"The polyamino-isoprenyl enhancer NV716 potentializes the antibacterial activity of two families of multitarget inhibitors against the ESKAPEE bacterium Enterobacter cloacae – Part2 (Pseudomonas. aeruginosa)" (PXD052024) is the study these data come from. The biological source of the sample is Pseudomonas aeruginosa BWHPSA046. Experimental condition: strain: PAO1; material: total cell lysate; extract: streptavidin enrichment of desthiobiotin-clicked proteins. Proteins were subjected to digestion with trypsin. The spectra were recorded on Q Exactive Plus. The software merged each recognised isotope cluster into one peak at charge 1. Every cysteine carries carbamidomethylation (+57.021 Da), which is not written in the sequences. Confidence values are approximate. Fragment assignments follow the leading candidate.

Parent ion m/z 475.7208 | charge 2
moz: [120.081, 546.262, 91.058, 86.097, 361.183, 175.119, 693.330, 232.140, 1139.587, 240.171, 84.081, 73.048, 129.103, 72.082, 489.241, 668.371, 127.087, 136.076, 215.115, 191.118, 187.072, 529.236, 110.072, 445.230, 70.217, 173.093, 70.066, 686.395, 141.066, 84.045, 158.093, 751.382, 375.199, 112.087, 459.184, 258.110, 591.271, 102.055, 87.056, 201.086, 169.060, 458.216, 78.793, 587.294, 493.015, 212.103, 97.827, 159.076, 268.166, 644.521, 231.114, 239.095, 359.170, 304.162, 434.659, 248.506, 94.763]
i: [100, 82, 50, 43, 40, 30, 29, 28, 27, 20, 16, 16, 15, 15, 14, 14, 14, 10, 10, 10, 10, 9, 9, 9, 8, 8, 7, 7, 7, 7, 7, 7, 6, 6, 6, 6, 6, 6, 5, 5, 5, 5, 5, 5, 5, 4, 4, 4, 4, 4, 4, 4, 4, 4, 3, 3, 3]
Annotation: 120.08 Imm-F, 546.26 y5, 175.12 y1, 693.33 y6, 489.24 y4, 187.07 b2, 529.24 y5-NH3, 84.05 Imm-E-H2O, 158.09 y1-NH3, 375.20 y3, 112.09 Imm-R-NH3, 258.11 b3, 102.06 a1, 87.06 Imm-N, 169.06 b2-H2O, 159.08 a2, 304.16 y2
Best hit: EGAFGNAER
P(correct): 99%
Modifications: none | Error: +1.8 ppm | Matched intensity: 41% | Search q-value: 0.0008 | Protein match: Periplasmic nitrate reductase (napA, Q9I4G3) | Species: Pseudomonas aeruginosa | Residues the ladder does not order: E1-G2